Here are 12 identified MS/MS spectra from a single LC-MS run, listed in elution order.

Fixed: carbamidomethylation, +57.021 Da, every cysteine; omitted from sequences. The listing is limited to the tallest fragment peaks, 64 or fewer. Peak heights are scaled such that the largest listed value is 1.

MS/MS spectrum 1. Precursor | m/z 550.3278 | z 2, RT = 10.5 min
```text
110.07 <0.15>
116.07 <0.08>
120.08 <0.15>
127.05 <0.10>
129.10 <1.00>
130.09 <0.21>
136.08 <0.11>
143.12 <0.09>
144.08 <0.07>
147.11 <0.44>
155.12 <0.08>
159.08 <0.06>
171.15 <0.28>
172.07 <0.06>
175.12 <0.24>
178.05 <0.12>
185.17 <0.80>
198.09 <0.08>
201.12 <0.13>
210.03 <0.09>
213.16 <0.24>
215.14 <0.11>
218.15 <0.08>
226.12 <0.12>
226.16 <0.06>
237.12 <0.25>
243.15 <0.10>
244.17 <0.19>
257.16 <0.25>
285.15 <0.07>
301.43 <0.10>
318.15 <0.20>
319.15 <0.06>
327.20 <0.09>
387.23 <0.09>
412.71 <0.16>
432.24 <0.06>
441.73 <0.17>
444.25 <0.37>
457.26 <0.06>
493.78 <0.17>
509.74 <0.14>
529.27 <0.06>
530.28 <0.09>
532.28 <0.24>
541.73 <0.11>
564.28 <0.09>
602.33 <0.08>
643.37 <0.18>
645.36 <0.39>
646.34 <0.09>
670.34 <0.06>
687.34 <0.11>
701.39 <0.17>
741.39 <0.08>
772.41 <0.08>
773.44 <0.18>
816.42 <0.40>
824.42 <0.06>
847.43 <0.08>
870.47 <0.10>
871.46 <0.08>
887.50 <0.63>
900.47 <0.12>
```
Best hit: LVNKLENAAK - very strong, 99%
Fragment annotation: [(129.10, "y1-H2O"), (130.09, "y1-NH3"), (147.11, "y1"), (185.17, "a2"), (201.12, "y2-NH3"), (213.16, "b2"), (218.15, "y2"), (327.20, "b3"), (387.23, "y7++"), (444.25, "y8++"), (493.78, "y9++"), (645.36, "y6"), (870.47, "y8-NH3"), (887.50, "y8")]

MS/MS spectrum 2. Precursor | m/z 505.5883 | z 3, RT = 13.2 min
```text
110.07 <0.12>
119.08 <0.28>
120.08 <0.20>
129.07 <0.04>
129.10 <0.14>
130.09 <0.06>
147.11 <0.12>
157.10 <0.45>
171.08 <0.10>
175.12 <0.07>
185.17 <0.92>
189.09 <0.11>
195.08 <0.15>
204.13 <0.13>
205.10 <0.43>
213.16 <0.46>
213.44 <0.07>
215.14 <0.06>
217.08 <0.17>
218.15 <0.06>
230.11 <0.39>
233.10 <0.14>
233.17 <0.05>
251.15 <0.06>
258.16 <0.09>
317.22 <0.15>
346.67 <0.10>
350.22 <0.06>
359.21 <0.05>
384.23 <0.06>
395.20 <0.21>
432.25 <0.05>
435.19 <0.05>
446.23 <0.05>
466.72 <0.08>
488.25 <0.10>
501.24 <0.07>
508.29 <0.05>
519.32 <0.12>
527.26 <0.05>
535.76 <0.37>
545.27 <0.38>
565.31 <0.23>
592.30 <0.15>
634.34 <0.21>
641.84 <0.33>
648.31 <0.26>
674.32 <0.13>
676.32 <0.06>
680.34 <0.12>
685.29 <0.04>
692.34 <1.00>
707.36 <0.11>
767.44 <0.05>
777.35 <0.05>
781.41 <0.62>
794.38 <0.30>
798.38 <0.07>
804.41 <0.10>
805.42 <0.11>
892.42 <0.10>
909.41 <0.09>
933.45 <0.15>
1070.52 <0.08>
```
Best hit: TMVIHEKEDDLGK - very strong, 99%
Fragment annotation: [(110.07, "immonium H"), (129.10, "y1-H2O"), (130.09, "y1-NH3"), (147.11, "y1"), (204.13, "y2"), (205.10, "a2"), (233.10, "b2"), (317.22, "y3"), (350.22, "VIH internal"), (432.25, "y4"), (535.76, "y9++"), (592.30, "y10++"), (641.84, "y11++"), (676.32, "y6"), (707.36, "y12++"), (804.41, "y7"), (933.45, "y8"), (1070.52, "y9")]
Likely interfering peptide: TDNDGLGYR, 2+, precursor 505.73. Ions: y1 175.12, b2 217.08, y3 395.20, y4 508.29, y5 565.31, y6 680.34, y7 794.38, y8 909.41

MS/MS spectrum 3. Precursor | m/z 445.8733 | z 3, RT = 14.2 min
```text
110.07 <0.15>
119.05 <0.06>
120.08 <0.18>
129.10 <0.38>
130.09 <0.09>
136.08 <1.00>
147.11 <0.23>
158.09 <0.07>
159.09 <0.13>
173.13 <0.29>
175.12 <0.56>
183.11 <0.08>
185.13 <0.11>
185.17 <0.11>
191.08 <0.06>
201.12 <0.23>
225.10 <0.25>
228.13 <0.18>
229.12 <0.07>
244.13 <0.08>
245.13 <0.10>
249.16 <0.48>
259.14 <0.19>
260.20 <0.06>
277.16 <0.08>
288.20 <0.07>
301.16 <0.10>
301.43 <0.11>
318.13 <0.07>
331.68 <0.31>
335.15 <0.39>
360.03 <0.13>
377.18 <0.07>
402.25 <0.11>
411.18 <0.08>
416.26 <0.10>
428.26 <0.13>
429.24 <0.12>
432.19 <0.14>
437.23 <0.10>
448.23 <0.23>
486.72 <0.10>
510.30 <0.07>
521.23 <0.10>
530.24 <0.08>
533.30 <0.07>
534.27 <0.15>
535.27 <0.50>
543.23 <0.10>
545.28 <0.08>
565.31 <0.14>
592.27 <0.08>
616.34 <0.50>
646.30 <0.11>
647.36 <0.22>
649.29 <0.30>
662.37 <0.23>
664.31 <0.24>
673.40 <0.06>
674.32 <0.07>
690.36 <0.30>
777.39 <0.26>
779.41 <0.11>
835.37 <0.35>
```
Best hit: YISHWGAGSSDR - very strong, 99%
Fragment annotation: [(110.07, "immonium H"), (136.08, "immonium Y"), (158.09, "y1-NH3"), (159.09, "immonium W"), (175.12, "y1"), (249.16, "a2"), (259.14, "b2-H2O"), (277.16, "b2"), (377.18, "y3"), (411.18, "SHW internal"), (486.72, "y9++"), (521.23, "y5"), (530.24, "y10++"), (592.27, "y6"), (649.29, "y7"), (835.37, "y8")]

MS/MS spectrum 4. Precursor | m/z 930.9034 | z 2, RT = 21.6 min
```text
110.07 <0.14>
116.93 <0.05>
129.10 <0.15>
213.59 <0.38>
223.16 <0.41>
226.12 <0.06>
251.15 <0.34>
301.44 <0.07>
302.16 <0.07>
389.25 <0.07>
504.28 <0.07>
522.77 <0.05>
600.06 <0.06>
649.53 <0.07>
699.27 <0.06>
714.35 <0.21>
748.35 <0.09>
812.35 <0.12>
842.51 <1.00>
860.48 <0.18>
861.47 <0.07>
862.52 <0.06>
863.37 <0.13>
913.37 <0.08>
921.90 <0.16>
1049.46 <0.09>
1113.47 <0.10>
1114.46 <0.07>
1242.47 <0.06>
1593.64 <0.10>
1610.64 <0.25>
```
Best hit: HICQCLWDEDDNKK - very strong, 99%
Fragment annotation: [(110.07, "immonium H"), (129.10, "y1-H2O"), (223.16, "a2"), (251.15, "b2"), (389.25, "y3"), (504.28, "y4"), (699.27, "b5"), (748.35, "y6"), (812.35, "b6"), (863.37, "y7"), (921.90, "precursor-H2O++"), (1049.46, "y8"), (1113.47, "b8"), (1593.64, "y12-NH3"), (1610.64, "y12")]

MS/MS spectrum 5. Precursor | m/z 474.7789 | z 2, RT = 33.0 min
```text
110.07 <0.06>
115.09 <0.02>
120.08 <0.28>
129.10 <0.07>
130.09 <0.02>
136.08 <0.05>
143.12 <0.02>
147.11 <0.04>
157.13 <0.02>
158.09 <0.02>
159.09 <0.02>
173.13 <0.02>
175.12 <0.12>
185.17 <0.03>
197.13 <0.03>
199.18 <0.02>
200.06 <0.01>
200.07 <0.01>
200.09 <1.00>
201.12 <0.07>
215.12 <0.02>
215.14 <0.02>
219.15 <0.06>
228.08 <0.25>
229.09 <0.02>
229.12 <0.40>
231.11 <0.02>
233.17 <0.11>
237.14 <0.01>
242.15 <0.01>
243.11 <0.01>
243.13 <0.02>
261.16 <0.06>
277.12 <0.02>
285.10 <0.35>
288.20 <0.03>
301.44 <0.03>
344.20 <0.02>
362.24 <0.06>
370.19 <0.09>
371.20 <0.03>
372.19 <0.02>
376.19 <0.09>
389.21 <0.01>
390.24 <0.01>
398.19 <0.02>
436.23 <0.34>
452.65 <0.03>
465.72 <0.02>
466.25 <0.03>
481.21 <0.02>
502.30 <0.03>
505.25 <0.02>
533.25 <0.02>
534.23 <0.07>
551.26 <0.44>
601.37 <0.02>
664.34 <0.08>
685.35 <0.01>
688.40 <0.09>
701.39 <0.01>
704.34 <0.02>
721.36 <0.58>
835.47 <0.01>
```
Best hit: LFSVIQNK - strong, 90%
Fragment annotation: [(120.08, "immonium F"), (129.10, "y1-H2O"), (130.09, "y1-NH3"), (147.11, "y1"), (233.17, "a2"), (243.13, "y4-NH3++"), (261.16, "b2"), (372.19, "y3-NH3"), (389.21, "y3"), (502.30, "y4"), (601.37, "y5"), (688.40, "b6"), (835.47, "y7")]

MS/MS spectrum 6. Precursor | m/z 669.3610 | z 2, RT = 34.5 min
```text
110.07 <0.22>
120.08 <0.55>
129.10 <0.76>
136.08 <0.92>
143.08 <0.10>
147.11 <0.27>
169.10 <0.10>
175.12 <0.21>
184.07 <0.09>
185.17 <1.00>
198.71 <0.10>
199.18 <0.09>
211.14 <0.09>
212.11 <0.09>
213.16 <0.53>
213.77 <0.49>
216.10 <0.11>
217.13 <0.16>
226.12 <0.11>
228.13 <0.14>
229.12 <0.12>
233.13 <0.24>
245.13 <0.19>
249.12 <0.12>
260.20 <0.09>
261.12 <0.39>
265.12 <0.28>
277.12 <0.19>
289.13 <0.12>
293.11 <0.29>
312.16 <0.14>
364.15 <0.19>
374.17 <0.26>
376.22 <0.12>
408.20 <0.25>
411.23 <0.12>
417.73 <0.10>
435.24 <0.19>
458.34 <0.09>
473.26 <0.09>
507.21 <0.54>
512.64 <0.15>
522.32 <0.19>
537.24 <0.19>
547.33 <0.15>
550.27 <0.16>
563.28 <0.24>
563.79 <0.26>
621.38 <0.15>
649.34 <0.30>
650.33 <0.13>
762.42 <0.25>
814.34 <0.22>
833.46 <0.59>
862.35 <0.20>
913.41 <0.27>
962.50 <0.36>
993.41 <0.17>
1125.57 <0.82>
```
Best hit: LVYEALVDCKK - very strong, 99%
Fragment annotation: [(129.10, "y1-H2O"), (136.08, "immonium Y"), (147.11, "y1"), (185.17, "a2"), (213.16, "b2"), (364.15, "YEA internal"), (376.22, "b3"), (435.24, "y3"), (550.27, "y4"), (563.28, "y9++"), (563.79, "y9++ iso1"), (649.34, "y5"), (762.42, "y6"), (833.46, "y7"), (962.50, "y8"), (1125.57, "y9")]

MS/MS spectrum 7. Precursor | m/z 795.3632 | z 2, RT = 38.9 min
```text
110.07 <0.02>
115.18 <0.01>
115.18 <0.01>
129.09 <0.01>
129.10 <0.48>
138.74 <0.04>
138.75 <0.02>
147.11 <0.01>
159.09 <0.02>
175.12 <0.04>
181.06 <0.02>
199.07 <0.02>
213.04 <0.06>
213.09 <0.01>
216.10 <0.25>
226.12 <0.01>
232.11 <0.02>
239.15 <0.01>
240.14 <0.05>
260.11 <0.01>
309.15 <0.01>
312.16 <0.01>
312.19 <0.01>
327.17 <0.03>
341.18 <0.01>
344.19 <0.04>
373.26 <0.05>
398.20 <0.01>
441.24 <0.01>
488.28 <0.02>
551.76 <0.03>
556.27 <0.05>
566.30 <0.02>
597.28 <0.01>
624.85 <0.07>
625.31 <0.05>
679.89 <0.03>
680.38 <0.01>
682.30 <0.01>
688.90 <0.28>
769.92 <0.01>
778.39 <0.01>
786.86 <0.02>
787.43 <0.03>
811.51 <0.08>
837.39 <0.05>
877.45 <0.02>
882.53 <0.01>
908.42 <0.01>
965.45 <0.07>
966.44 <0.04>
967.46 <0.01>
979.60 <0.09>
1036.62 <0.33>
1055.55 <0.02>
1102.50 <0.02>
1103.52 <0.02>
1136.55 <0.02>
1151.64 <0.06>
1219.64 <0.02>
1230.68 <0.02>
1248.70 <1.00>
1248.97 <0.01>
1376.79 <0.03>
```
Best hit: ATWEHGAPDVGMYR - strong, 90%
Fragment annotation: [(110.07, "immonium H"), (159.09, "immonium W"), (175.12, "y1"), (551.76, "y10++"), (625.31, "y5"), (682.30, "b6"), (786.86, "precursor-NH3++"), (837.39, "y7"), (908.42, "y8"), (965.45, "y9"), (1102.50, "y10")]

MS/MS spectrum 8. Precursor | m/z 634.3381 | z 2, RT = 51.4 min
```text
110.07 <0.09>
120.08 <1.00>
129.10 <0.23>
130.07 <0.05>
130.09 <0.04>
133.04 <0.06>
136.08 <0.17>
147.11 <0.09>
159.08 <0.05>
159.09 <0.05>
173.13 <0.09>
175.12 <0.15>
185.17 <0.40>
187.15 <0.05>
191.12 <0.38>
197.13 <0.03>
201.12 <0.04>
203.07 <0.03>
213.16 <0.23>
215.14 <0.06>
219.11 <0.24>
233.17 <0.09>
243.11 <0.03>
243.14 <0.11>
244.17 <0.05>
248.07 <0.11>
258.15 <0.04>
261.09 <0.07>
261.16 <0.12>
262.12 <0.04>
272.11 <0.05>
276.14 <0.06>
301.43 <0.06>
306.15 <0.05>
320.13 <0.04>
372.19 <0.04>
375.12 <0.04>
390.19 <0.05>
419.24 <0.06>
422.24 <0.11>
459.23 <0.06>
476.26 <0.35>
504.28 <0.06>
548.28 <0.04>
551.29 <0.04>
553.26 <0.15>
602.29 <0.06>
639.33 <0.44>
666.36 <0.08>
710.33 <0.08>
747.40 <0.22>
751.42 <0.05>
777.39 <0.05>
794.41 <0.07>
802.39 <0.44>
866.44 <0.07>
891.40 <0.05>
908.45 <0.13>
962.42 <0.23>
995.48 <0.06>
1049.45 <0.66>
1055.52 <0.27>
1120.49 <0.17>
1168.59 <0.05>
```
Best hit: VLFNQLYENK - very strong, 99%
Fragment annotation: [(120.08, "immonium F"), (129.10, "y1-H2O"), (130.09, "y1-NH3"), (136.08, "immonium Y"), (147.11, "y1"), (185.17, "a2"), (213.16, "b2"), (261.16, "y2"), (372.19, "y3-H2O"), (553.26, "y4"), (794.41, "y6"), (908.45, "y7"), (1055.52, "y8"), (1168.59, "y9")]
Likely interfering peptide: FASCYYGPFR, 2+, precursor 634.28. Ions: y1 175.12, b2 219.11, b3 306.15, y3 419.24, y4 476.26, y5 639.33, y6 802.39, y7 962.42, y8 1049.45, y9 1120.49

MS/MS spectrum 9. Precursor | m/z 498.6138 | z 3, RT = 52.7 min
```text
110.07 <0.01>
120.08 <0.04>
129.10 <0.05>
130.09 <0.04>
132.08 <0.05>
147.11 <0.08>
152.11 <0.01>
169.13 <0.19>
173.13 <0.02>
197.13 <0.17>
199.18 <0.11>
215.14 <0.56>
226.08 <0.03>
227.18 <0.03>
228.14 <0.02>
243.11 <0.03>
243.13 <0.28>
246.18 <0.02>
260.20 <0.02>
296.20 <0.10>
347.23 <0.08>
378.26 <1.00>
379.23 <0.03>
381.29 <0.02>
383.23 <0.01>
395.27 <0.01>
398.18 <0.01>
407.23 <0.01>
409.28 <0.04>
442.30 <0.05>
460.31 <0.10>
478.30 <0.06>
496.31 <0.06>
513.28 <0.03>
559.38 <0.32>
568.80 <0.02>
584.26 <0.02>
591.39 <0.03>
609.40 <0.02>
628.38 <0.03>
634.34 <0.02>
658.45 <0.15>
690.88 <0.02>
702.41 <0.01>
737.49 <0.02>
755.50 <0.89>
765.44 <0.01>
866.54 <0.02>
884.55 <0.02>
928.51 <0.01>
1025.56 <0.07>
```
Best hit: LLNQPYHWPVVK - strong, 90%
Fragment annotation: [(110.07, "immonium H"), (129.10, "y1-H2O"), (130.09, "y1-NH3"), (147.11, "y1"), (173.13, "y3++"), (199.18, "a2"), (227.18, "b2"), (246.18, "y2"), (383.23, "y6++"), (442.30, "y4"), (513.28, "y8++"), (568.80, "y9-NH3++"), (628.38, "y5"), (634.34, "y10++"), (690.88, "y11++"), (765.44, "y6"), (928.51, "y7"), (1025.56, "y8")]

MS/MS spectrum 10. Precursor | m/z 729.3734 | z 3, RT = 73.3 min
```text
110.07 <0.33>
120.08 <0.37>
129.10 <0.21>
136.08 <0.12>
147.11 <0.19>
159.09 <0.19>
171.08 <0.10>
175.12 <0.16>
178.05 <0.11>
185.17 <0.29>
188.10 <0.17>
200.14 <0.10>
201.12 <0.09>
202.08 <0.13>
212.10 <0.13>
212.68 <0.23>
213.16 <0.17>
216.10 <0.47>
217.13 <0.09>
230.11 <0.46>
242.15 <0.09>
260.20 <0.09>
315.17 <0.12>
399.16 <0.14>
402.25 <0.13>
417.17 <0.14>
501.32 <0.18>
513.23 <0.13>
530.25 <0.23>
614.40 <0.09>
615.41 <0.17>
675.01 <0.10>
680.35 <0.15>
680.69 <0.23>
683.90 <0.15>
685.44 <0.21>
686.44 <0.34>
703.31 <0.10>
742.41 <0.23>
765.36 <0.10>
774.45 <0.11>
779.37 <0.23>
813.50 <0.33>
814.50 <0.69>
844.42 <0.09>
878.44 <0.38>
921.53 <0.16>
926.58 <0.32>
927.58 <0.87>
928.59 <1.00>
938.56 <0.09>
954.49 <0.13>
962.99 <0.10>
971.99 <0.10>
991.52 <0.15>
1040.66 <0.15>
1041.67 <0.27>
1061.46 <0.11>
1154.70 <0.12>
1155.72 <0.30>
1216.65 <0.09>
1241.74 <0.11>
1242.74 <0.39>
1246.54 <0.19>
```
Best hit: FPNNTEPITNHFISQWLK - strong, 90%
Fragment annotation: [(110.07, "immonium H"), (120.08, "immonium F"), (129.10, "y1-H2O"), (147.11, "y1"), (159.09, "immonium W"), (217.13, "a2"), (260.20, "y2"), (680.35, "y17+++"), (680.69, "y17+++ iso1"), (703.31, "b6"), (742.41, "y12++"), (774.45, "y6"), (921.53, "y7"), (962.99, "y16-NH3++")]

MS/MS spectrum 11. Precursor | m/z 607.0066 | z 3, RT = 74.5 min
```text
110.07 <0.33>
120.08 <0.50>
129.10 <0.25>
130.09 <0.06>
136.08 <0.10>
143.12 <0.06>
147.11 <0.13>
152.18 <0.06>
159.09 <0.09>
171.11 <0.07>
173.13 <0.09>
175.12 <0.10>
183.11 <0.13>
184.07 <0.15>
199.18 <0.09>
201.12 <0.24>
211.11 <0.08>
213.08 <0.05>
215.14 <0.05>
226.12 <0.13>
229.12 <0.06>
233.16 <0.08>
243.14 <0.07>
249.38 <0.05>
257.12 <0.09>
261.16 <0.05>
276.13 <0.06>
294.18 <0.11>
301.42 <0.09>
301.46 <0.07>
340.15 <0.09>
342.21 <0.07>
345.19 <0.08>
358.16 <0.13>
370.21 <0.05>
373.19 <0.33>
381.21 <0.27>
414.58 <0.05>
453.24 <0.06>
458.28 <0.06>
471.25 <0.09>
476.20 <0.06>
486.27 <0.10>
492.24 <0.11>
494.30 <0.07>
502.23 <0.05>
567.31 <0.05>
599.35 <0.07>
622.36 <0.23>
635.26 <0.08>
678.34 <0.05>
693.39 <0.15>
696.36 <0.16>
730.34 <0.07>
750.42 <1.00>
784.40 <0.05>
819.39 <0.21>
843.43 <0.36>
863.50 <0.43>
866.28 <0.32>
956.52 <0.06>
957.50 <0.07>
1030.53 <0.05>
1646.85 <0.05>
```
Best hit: EVELPGAFILGAGAISFK - very strong, 99%
Fragment annotation: [(120.08, "immonium F"), (129.10, "y1-H2O"), (130.09, "y1-NH3"), (143.12, "LG-CO internal"), (147.11, "y1"), (171.11, "LG internal"), (201.12, "a2"), (211.11, "b2-H2O"), (215.14, "EL-CO internal"), (226.12, "PGA internal"), (229.12, "b2"), (233.16, "FI-CO internal"), (243.14, "EL internal"), (257.12, "GAGA internal"), (261.16, "FI internal"), (276.13, "GAF internal"), (294.18, "y2"), (340.15, "b3-H2O"), (358.16, "b3"), (373.19, "PGAF internal"), (381.21, "y3"), (453.24, "b4-H2O"), (471.25, "b4"), (486.27, "PGAFI internal"), (494.30, "y4"), (599.35, "PGAFIL internal"), (622.36, "y6"), (678.34, "b7-H2O"), (693.39, "y7"), (696.36, "b7"), (750.42, "y8"), (843.43, "b8"), (863.50, "y9"), (956.52, "b9")]

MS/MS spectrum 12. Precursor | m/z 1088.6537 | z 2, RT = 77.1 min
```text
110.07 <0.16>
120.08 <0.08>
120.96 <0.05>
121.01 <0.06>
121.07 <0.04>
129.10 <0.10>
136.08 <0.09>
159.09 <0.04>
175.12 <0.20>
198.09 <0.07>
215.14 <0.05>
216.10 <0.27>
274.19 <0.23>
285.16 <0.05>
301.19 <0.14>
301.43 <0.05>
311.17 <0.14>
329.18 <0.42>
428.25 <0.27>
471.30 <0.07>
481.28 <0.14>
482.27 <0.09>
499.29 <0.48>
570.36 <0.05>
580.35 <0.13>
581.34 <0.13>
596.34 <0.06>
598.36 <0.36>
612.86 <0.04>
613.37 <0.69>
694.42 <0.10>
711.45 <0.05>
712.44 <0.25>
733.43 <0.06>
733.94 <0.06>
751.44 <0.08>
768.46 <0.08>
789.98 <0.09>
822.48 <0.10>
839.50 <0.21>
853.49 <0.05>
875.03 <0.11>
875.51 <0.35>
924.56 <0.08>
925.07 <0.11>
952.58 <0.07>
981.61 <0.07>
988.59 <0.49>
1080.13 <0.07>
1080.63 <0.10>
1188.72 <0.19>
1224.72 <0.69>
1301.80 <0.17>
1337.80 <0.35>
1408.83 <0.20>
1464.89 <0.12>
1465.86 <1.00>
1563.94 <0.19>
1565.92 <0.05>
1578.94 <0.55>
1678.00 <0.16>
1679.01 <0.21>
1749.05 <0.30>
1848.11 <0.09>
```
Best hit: NTLVAVLGALHVLYVPLEVR - strong, 90%
Fragment annotation: [(110.07, "immonium H"), (136.08, "immonium Y"), (175.12, "y1"), (198.09, "b2-H2O"), (215.14, "TL internal"), (216.10, "b2"), (274.19, "y2"), (301.19, "a3"), (311.17, "b3-H2O"), (329.18, "b3"), (428.25, "b4"), (471.30, "a5"), (481.28, "b5-H2O"), (482.27, "b5-NH3"), (499.29, "b5"), (580.35, "b6-H2O"), (581.34, "b6-NH3"), (596.34, "y5-NH3"), (598.36, "b6"), (612.86, "y10++"), (613.37, "y5"), (694.42, "b7-NH3"), (711.45, "b7"), (712.44, "y6"), (733.43, "y13++"), (751.44, "b8-NH3"), (768.46, "b8"), (789.98, "y14++"), (822.48, "b9-NH3"), (839.50, "b9"), (875.03, "y16++"), (875.51, "y7"), (924.56, "y17++"), (925.07, "y17++ iso1"), (952.58, "b10"), (988.59, "y8"), (1080.13, "precursor-NH3++"), (1080.63, "precursor-NH3++ iso1"), (1188.72, "b12"), (1224.72, "y10"), (1301.80, "b13"), (1337.80, "y11"), (1408.83, "y12"), (1465.86, "y13"), (1563.94, "b15"), (1578.94, "y14"), (1678.00, "y15"), (1679.01, "y15 iso1"), (1749.05, "y16"), (1848.11, "y17")]

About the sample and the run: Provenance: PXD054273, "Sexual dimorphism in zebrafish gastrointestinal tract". Material from Danio rerio was analysed. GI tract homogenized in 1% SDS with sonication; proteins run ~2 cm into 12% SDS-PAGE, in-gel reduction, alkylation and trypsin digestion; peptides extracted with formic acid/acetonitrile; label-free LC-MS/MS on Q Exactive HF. Sample conditions: material: gastrointestinal tract. The digesting enzyme was trypsin. Tandem mass spectra were obtained on Q Exactive HF by means of HCD fragmentation.